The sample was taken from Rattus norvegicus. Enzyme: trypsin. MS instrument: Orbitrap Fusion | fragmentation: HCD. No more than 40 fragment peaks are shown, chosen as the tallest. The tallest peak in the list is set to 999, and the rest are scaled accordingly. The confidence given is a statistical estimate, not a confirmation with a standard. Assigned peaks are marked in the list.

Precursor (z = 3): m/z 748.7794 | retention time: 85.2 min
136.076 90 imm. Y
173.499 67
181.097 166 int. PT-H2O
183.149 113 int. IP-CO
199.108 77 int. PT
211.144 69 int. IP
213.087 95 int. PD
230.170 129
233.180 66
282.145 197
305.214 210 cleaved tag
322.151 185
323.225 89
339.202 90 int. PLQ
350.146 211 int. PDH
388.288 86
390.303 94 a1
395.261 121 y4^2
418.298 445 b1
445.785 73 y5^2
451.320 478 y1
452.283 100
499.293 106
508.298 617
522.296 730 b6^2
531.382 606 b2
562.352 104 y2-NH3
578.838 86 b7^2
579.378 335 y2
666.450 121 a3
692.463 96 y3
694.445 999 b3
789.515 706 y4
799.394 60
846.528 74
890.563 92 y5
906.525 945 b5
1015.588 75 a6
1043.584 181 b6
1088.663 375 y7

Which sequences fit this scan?
(tmtpro)-LLYPDHIPTTPLQK(tmtpro) (confidence 99%)

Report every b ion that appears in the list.
b1, b2, b3, b5, b6 and b7.

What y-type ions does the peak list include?
y1, y2, y3, y4, y5 and y7.

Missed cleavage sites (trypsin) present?
There are none.

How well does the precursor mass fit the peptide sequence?
Compared with the calculated m/z (748.7798), the error amounts to -0.5 ppm.